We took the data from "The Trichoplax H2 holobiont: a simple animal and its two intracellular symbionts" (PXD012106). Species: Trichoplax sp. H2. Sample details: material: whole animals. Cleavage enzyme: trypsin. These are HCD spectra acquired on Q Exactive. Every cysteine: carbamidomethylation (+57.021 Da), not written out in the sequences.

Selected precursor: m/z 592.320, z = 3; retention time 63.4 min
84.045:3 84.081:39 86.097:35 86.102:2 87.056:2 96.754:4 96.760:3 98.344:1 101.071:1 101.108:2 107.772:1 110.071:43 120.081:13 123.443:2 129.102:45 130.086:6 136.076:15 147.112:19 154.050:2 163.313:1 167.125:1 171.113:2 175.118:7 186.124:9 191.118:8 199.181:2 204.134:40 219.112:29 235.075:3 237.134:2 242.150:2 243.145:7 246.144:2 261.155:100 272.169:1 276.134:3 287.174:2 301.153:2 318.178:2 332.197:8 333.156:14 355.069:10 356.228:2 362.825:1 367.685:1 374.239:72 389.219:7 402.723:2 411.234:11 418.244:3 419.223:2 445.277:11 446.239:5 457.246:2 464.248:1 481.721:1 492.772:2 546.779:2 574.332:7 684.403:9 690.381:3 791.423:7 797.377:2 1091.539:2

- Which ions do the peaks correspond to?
  y_1 147.112
y_2 204.134
y_3 318.178
y_4 419.223
y_7 690.381
y_8 791.423
y_10 1091.539
b_2 186.124
b_7 684.403
b_8²⁺ 411.234
b_9²⁺ 492.772
y_1-H2O 129.102
y_1-NH3 130.086
y_3-NH3 301.153
b_8-NH3²⁺ 402.723
a_1 101.108
imm Q-NH3 84.045
imm K-NH3 84.081
imm L/I 86.097
imm N 87.056
imm Q 101.071
imm H 110.071
imm Y 136.076

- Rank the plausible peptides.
  KGQTAVVHYTGTLTNGK (confident)

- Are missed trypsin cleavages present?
  1, after K1.

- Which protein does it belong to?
  peptidylprolyl isomerase (TRIADDRAFT_50462, B3S1U6, Trichoplax adhaerens), residues 21 to 37.

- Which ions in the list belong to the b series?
  b2, b7, b8 and b9.